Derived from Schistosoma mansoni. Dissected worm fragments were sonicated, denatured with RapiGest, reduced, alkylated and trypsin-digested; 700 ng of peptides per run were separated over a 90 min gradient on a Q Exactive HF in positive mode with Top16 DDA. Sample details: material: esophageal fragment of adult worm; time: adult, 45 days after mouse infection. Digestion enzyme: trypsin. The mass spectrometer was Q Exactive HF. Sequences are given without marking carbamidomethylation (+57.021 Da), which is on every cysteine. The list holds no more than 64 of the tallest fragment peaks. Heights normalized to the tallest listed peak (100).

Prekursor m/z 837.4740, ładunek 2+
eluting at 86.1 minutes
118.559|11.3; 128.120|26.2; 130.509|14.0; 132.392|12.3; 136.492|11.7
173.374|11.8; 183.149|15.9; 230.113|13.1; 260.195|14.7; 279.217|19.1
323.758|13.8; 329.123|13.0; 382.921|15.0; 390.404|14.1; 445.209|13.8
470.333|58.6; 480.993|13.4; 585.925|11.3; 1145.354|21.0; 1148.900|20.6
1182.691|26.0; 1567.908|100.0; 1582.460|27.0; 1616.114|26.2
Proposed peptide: QTYVELLEDIPLLK
ID confidence: fairly high
Formula: C78H128N16O24 | Theoretical neutral mass: 1672.9287 Da | Mass error: +2.8 ppm | Matched intensity: 21% | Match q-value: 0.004 | From protein: cAMP-dependent protein kinase type II regulatory subunit (A0A3Q0KLT7) | Location: 214-227 | Precursor neutral mass: 1672.933 Da
Peak labels:
118.559|11.3 unassigned; 128.120|26.2 unassigned; 130.509|14.0 unassigned; 132.392|12.3 unassigned; 136.492|11.7 unassigned
173.374|11.8 unassigned; 183.149|15.9 unassigned; 230.113|13.1 b2; 260.195|14.7 y2; 279.217|19.1 unassigned
323.758|13.8 unassigned; 329.123|13.0 unassigned; 382.921|15.0 unassigned; 390.404|14.1 unassigned; 445.209|13.8 unassigned
470.333|58.6 y4; 480.993|13.4 unassigned; 585.925|11.3 unassigned; 1145.354|21.0 unassigned; 1148.900|20.6 unassigned
1182.691|26.0 y10; 1567.908|100.0 unassigned; 1582.460|27.0 unassigned; 1616.114|26.2 unassigned